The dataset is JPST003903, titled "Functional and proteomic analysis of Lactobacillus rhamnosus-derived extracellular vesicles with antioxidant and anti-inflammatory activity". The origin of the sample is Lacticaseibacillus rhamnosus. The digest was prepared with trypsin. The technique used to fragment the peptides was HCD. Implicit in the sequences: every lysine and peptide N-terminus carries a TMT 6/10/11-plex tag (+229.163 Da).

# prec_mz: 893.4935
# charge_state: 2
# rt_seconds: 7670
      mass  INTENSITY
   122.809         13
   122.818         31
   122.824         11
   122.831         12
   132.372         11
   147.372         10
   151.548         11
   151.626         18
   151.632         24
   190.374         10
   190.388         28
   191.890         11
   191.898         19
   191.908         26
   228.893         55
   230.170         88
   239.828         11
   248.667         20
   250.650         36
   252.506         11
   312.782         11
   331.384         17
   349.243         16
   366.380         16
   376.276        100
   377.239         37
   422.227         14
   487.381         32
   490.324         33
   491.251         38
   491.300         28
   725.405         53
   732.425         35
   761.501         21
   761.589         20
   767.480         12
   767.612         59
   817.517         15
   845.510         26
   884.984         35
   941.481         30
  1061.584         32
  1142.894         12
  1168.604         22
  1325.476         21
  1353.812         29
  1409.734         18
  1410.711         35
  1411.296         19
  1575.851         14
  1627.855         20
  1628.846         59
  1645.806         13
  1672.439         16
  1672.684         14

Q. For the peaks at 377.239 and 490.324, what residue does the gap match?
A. A gap of 113.085 fits leucine or isoleucine (L/I), residue mass 113.084.

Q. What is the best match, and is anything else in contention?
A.
* FLQNITDAYDK [99%]

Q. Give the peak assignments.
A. 230.170 = cleaved tag; 349.243 = a1; 376.276 = y1; 377.239 = b1; 490.324 = b2; 491.300 = y2; 725.405 = y4; 732.425 = b4; 817.517 = a5; 845.510 = b5; 884.984 = precursor-NH3++; 941.481 = y6; 1061.584 = b7; 1168.604 = y8; 1410.711 = b10